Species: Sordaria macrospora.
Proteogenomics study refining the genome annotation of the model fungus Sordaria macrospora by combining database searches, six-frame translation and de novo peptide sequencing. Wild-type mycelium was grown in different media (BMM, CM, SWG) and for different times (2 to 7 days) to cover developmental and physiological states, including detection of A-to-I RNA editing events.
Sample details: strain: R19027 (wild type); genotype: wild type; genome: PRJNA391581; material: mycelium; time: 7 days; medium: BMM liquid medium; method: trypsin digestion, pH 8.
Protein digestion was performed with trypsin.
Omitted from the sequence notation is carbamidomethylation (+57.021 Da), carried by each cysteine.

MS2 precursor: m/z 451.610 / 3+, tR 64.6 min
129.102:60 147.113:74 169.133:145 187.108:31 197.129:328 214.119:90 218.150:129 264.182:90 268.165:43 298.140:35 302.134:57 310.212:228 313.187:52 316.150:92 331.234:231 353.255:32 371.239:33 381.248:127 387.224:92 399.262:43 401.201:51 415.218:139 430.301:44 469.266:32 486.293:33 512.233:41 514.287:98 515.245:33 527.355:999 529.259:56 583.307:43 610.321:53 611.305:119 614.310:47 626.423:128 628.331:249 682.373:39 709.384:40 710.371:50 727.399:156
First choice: LSDVVNVVPVIAK (confident, 99%)
Matched intensity: 89% | Backbone bonds with an ion: 10 of 12 | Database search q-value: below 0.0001 | Protein: Septin-type G domain-containing protein (SMACR_07250, A0A8S8ZL70) | Protein positions: 169-181 | Taxon: Sordaria macrospora | Measured neutral mass: 1351.808 Da | Stretches of unproven order: L1-D3
Marked peaks:
129.102 60 y1-H2O
147.113 74 y1
169.133 145 internal VP-CO
187.108 31 unassigned
197.129 328 internal VP
214.119 90 internal VN
218.150 129 y2
264.182 90 y5++
268.165 43 unassigned
298.140 35 b3-H2O
302.134 57 internal SDV
310.212 228 internal PVI
313.187 52 internal VVN
316.150 92 b3
331.234 231 y3
353.255 32 unassigned
371.239 33 unassigned
381.248 127 internal PVIA
387.224 92 a4
399.262 43 unassigned
401.201 51 internal SDVV
415.218 139 b4
430.301 44 y4
469.266 32 unassigned
486.293 33 a5
512.233 41 unassigned
514.287 98 b5
515.245 33 unassigned
527.355 999 y5
529.259 56 unassigned
583.307 43 unassigned
610.321 53 b6-H2O
611.305 119 b6-NH3
614.310 47 unassigned
626.423 128 y6
628.331 249 b6
682.373 39 unassigned
709.384 40 b7-H2O
710.371 50 b7-NH3
727.399 156 b7